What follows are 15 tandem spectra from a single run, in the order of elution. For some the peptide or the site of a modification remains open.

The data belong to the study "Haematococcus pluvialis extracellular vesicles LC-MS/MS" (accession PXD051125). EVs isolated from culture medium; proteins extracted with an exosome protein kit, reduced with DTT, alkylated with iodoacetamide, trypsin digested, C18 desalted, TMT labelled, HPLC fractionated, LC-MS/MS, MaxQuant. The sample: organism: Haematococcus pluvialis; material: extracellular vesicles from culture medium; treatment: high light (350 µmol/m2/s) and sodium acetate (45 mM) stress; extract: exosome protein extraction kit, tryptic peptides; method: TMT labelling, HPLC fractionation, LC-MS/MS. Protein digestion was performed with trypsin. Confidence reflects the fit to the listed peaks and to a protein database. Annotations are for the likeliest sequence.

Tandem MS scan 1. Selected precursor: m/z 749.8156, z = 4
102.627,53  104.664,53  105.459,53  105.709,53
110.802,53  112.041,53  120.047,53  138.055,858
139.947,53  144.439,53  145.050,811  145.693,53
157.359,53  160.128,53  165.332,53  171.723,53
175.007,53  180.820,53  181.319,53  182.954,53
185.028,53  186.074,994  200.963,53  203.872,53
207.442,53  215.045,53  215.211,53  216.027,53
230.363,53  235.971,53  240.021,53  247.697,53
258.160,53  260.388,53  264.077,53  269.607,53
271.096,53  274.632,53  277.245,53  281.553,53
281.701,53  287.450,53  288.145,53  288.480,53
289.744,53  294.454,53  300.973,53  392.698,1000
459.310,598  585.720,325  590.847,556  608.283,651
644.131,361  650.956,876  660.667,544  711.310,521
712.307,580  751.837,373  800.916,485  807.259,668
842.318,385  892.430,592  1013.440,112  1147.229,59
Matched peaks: no ion series assigned
Rank 1: unknown

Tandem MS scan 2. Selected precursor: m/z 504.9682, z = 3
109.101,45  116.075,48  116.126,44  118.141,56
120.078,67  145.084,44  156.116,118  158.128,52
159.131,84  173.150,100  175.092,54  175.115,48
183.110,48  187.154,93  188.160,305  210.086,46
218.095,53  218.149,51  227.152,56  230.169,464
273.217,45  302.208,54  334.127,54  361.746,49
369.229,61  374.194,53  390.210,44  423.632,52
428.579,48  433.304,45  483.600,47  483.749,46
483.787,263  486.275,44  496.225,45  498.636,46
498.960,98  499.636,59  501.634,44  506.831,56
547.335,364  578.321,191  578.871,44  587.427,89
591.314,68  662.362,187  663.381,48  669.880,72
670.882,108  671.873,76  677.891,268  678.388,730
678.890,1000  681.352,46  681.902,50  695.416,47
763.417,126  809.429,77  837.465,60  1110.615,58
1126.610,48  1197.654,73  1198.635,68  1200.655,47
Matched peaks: 547.335: y3 +GNK[TMT6plex], 662.362: y4 +D, 763.417: y5 +T, 587.427: b1 +[TMT6plex]-K[TMT6plex], 483.787: b4(2+) +YTD, 498.960: p-H2O(3+), 230.169: intact tag
Rank 1: [TMT6plex]-K[TMT6plex]YTDGNK[TMT6plex]
Certainty: 65%
Could also be: other, probability 35%

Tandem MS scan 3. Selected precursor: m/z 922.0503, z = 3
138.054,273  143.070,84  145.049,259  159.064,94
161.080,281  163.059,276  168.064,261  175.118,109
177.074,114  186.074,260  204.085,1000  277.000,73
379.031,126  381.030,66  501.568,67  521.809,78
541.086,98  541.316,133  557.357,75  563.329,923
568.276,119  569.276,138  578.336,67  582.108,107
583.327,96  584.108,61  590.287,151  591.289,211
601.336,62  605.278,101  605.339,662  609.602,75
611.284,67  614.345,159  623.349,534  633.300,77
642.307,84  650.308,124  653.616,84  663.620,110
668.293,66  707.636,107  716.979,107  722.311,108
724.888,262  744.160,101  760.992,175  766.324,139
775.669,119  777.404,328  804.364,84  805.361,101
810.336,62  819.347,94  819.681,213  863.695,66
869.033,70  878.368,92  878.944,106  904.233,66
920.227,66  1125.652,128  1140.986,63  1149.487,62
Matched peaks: no ion series assigned
Rank 1: no confident match

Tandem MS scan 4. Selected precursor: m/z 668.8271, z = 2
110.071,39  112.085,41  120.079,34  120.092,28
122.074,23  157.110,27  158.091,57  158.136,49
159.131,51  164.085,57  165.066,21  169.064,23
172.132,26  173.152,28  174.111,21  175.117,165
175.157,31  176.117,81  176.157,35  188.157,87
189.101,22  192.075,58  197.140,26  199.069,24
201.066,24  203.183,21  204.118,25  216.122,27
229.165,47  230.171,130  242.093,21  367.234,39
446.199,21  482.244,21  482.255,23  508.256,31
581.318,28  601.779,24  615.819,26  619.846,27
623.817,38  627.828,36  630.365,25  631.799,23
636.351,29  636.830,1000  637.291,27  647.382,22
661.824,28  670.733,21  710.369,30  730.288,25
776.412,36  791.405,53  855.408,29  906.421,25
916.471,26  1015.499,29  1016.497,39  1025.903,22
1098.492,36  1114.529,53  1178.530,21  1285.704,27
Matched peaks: 175.117: y1 +R, 855.408: y7, 367.234: b1 +[TMT6plex]-H, 482.255: b2 +D, 581.318: b3 +V, 710.369: b4 +E, 1015.499: b7 +SFA, 508.256: b7(2+), 158.091: y1-NH3, 791.405: y7-CH4SO, 636.830: p-CH4SO(2+), 110.071: imm(H), 120.079: imm(F), 230.171: intact tag
Rank 1: [TMT6plex]-HDVESFAM[Oxidation]R
Certainty: 65%
Could also be: other, probability 35%

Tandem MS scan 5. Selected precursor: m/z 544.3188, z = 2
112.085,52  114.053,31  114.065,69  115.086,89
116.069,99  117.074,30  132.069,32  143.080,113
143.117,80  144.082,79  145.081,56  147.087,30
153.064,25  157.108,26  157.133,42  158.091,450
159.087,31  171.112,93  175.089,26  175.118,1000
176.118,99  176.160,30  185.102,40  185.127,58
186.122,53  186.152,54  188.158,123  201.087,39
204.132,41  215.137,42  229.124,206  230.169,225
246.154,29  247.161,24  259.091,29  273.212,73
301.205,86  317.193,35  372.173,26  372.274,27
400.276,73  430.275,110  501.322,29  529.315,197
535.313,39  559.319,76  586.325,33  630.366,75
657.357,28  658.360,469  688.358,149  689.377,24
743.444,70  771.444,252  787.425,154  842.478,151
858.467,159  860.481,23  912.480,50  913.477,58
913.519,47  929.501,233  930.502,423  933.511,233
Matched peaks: 175.118: y1 +R, 246.154: y2 +A, 317.193: y3 +A, 430.275: y4 +L, 559.319: y5 +E, 688.358: y6 +E, 787.425: y7 +V, 301.205: b1 +[TMT6plex]-A, 400.276: b2 +V, 529.315: b3 +E, 658.360: b4 +E, 771.444: b5 +L, 842.478: b6 +A, 913.519: b7 +A, 157.108: y1-H2O, 158.091: y1-NH3, 273.212: a1, 372.274: a2, 501.322: a3, 630.366: a4, 743.444: a5, 535.313: p-H2O(2+), 115.086: int. AA-CO, 143.080: int. AA, 157.133: int. LA-CO, 185.127: int. LA, 259.091: int. EE, 372.173: int. EEL, 230.169: intact tag
Rank 1: [TMT6plex]-AVEELAAR
Certainty: 95%
Elemental formula: C44[13C]4H83N12[15N]O15 | Bond coverage: 7 of 7

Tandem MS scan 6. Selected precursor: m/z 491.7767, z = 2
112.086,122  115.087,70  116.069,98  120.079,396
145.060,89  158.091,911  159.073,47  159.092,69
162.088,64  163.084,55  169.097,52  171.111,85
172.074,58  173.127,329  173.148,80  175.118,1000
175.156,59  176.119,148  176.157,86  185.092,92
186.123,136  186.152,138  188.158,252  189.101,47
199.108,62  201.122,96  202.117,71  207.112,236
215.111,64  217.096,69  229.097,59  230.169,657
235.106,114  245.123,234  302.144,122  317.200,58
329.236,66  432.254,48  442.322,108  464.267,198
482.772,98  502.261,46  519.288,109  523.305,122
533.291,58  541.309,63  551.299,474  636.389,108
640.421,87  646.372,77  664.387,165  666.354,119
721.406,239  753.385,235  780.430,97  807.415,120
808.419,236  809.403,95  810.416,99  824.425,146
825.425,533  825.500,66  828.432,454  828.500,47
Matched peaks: 175.118: y1 +R, 432.254: y4 +LGS, 519.288: y5 +S, 666.354: y6 +F, 317.200: b1 +[TMT6plex]-S, 464.267: b2 +F, 551.299: b3 +S, 664.387: b4 +L, 721.406: b5 +G, 158.091: y1-NH3, 245.123: y2-NH3, 302.144: y3-NH3, 502.261: y5-NH3, 533.291: b3-H2O, 646.372: b4-H2O, 523.305: a3, 636.389: a4, 482.772: p-H2O(2+), 145.060: int. GS, 171.111: int. LG, 173.127: int. SL-CO, 201.122: int. SL, 207.112: int. FS-CO, 217.096: int. FS-H2O, 235.106: int. FS, 112.086: imm(R-NH3), 120.079: imm(F), 230.169: intact tag, 159.092: y1-NH3 13C
Rank 1: [TMT6plex]-SFSLGSR
Certainty: 90%
Elemental formula: C40[13C]4H72N11[15N]O13 | Bond coverage: 6 of 6

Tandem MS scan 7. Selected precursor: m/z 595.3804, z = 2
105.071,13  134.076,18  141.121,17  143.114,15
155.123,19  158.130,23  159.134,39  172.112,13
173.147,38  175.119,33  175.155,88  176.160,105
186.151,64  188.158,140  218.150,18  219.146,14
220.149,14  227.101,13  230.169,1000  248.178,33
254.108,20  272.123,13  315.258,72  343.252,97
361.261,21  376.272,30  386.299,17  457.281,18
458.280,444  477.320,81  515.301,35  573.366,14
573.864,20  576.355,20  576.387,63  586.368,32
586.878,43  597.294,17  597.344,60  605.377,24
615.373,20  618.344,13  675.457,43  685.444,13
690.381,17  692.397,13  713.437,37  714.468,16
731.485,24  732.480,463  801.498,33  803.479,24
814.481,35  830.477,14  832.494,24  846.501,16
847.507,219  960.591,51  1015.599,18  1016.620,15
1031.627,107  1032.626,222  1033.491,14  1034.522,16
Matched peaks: 376.272: y1 +K[TMT6plex], 477.320: y2 +T, 576.387: y3 +V, 675.457: y4 +V, 732.480: y5 +G, 847.507: y6 +D, 343.252: b1 +[TMT6plex]-I, 458.280: b2 +D, 515.301: b3 +G, 713.437: b5 +VV, 814.481: b6 +T, 714.468: y5-H2O, 830.477: y6-NH3, 315.258: a1, 685.444: a5, 586.368: p-H2O(2+), 272.123: int. DGV, 230.169: intact tag
Rank 1: [TMT6plex]-IDGVVTK[TMT6plex]
Certainty: 80%
Could also be: other, probability 20%

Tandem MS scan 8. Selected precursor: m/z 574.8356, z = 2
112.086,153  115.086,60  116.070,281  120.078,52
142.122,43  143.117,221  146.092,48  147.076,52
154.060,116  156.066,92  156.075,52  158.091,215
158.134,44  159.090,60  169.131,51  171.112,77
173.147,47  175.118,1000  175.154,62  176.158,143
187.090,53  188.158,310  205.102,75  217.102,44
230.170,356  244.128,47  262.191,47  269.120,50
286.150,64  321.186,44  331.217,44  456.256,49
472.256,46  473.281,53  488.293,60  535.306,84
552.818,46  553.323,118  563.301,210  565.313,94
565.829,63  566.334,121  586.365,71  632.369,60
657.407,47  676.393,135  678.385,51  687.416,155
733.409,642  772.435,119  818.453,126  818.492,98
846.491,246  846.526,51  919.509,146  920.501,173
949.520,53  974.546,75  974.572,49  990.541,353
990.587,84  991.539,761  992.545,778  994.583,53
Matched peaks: 175.118: y1 +R, 473.281: y4 +GIQ, 586.365: y5 +L, 687.416: y6 +T, 818.453: y7 +M, 331.217: b1 +[TMT6plex]-T, 563.301: b3 +MT, 676.393: b4 +L, 733.409: b5 +G, 846.491: b6 +I, 974.546: b7 +Q, 158.091: y1-NH3, 286.150: y2-NH3, 456.256: y4-NH3, 535.306: a3, 818.492: a6, 565.829: p-H2O(2+), 112.086: imm(R-NH3), 230.170: intact tag
Rank 1: [TMT6plex]-TMTLGIQR
Certainty: 95%
Elemental formula: C46[13C]4H90N13[15N]O14S | Bond coverage: 7 of 7

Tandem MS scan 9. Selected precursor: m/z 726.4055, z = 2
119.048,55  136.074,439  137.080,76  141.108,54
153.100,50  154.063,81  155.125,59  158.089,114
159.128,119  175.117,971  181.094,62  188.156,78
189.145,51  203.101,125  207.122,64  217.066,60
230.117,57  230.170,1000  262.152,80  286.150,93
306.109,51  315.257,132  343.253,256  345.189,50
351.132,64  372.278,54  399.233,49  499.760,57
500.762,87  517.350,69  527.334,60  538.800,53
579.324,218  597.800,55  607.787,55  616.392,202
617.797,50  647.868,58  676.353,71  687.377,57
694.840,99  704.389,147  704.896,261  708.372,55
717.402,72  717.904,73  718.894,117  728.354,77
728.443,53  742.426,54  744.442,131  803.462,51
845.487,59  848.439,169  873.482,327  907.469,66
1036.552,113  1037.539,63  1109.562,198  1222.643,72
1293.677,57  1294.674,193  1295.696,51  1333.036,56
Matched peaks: 175.117: y1 +R, 579.324: y4 +YIQ, 708.372: y5 +E, 907.469: y7 +AQ, 1109.562: y9 +TT, 343.253: b1 +[TMT6plex]-L, 616.392: b4 +TTA, 744.442: b5 +Q, 873.482: b6 +E, 1036.552: b7 +Y, 286.150: y2-NH3, 399.233: y3-NH3, 527.334: b3-H2O, 315.257: a1, 517.350: a3, 717.402: p-H2O(2+), 717.904: p-NH3(2+), 203.101: int. TT, 136.074: imm(Y), 230.170: intact tag
Rank 1: [TMT6plex]-LTTAQEYIQR
Certainty: 90%
Elemental formula: C61[13C]4H107N16[15N]O20 | Bond coverage: 7 of 9

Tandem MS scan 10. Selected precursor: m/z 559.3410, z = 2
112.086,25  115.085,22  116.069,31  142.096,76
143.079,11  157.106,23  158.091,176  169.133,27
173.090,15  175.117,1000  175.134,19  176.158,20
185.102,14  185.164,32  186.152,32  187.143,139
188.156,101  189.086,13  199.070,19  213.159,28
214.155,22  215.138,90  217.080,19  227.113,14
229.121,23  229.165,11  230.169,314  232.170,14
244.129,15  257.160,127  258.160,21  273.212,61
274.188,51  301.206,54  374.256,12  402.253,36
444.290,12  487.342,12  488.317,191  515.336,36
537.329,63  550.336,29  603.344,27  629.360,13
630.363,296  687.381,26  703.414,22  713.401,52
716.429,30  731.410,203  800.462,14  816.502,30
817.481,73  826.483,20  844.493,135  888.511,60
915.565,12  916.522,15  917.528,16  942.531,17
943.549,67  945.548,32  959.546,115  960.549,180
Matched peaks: 175.117: y1 +R, 274.188: y2 +V, 488.317: y4 +TI, 603.344: y5 +D, 716.429: y6 +L, 817.481: y7 +T, 301.206: b1 +[TMT6plex]-A, 402.253: b2 +T, 515.336: b3 +L, 630.363: b4 +D, 731.410: b5 +T, 844.493: b6 +I, 157.106: y1-H2O, 158.091: y1-NH3, 257.160: y2-NH3, 713.401: b5-H2O, 826.483: b6-H2O, 273.212: a1, 374.256: a2, 487.342: a3, 703.414: a5, 816.502: a6, 550.336: p-H2O(2+), 185.164: int. IV-CO, 187.143: int. TL-CO, 189.086: int. DT-CO, 199.070: int. DT-H2O, 213.159: int. IV, 215.138: int. TL, 217.080: int. DT, 112.086: imm(R-NH3), 230.169: intact tag
Rank 1: [TMT6plex]-ATLDTIVR
Certainty: 95%
Elemental formula: C46[13C]4H89N12[15N]O15 | Bond coverage: 7 of 7

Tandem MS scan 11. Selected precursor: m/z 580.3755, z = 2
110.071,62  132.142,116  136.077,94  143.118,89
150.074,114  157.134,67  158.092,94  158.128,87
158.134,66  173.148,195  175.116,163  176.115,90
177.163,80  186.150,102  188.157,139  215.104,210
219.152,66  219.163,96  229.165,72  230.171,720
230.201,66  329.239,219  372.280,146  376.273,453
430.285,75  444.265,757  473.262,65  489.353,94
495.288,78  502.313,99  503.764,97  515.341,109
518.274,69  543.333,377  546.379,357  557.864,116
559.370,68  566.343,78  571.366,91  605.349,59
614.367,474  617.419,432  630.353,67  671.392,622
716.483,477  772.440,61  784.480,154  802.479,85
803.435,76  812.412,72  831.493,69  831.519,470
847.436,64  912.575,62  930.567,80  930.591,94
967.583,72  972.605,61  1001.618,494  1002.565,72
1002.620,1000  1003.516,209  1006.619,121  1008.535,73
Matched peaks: no ion series assigned
Rank 1: unassigned

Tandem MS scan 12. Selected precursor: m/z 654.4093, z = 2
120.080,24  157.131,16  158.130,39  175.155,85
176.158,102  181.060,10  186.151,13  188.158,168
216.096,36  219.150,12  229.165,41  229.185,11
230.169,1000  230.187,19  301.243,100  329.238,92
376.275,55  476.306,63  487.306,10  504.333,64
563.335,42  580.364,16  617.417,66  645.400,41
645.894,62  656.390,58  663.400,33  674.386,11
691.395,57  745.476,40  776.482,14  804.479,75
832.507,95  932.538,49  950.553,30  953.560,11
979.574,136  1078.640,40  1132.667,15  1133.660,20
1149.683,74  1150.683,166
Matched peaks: 376.275: y1 +K[TMT6plex], 504.333: y2 +Q, 617.417: y3 +L, 745.476: y4 +Q, 832.507: y5 +S, 979.574: y6 +F, 329.238: b1 +[TMT6plex]-V, 476.306: b2 +F, 563.335: b3 +S, 691.395: b4 +Q, 804.479: b5 +L, 932.538: b6 +Q, 487.306: y2-NH3, 301.243: a1, 663.400: a4, 776.482: a5, 645.400: p-H2O(2+), 645.894: p-NH3(2+), 120.080: imm(F), 230.169: intact tag
Rank 1: [TMT6plex]-VFSQLQK[TMT6plex]
Certainty: 95%
Elemental formula: C55[13C]8H104N12[15N]2O15 | Bond coverage: 6 of 6

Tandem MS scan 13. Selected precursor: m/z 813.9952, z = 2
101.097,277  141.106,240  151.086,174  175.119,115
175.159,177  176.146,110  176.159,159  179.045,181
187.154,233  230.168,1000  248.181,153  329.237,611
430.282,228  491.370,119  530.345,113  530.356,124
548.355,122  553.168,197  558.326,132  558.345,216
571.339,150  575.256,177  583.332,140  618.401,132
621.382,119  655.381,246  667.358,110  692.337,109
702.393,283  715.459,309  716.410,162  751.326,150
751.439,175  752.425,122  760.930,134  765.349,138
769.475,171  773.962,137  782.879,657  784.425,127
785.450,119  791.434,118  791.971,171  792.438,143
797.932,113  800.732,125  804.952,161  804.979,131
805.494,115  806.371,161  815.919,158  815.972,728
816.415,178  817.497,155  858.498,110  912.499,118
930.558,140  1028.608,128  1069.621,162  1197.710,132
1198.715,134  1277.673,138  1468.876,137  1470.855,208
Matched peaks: 618.401: y3 +ELK[TMT6plex], 715.459: y4 +P, 1197.710: y9, 329.237: b1 +[TMT6plex]-V, 430.282: b2 +T, 558.345: b3 +Q, 702.393: b5 +GS, 530.345: a3, 804.979: p-H2O(2+), 805.494: p-NH3(2+), 230.168: intact tag, 1198.715: y9 13C
Rank 1: [TMT6plex]-VTQGSLPPELK[TMT6plex]
Certainty: 60%
Could also be: other, probability 40%

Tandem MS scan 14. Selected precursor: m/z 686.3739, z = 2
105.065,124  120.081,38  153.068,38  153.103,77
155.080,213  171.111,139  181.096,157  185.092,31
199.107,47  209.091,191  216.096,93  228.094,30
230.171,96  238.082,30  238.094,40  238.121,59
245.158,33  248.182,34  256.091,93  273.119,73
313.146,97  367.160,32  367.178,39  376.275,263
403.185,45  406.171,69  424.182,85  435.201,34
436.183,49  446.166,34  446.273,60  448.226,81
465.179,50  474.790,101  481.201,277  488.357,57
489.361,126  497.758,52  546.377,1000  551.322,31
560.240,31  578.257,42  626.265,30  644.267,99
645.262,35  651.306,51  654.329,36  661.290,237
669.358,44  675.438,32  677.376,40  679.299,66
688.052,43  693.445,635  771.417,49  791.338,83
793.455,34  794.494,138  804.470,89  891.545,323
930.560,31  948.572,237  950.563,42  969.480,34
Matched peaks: no ion series assigned
Rank 1: unidentified

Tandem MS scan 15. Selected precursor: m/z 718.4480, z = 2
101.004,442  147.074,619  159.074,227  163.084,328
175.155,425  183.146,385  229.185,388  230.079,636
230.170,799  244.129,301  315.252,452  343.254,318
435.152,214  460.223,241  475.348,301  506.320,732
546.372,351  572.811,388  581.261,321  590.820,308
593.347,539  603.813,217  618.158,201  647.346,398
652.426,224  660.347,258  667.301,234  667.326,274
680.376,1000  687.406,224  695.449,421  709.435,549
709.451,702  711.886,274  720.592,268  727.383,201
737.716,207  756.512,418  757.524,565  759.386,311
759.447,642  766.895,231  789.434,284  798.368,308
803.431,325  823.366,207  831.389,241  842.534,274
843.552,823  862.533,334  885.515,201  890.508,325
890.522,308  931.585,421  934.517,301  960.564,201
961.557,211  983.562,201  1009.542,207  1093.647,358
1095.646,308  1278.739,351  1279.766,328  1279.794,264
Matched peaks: 475.348: y2 +VK[TMT6plex], 756.512: y5 +PLA, 843.552: y6 +S, 1093.647: y8 +YS, 343.254: b1 +[TMT6plex]-I, 506.320: b2 +Y, 593.347: b3 +S, 680.376: b4 +S, 890.522: b6 +PL, 961.557: b7 +A, 709.451: p-H2O(2+), 230.170: intact tag
Rank 1: [TMT6plex]-IYSSPLAVK[TMT6plex]
Certainty: 70%
Could also be: other, probability 30%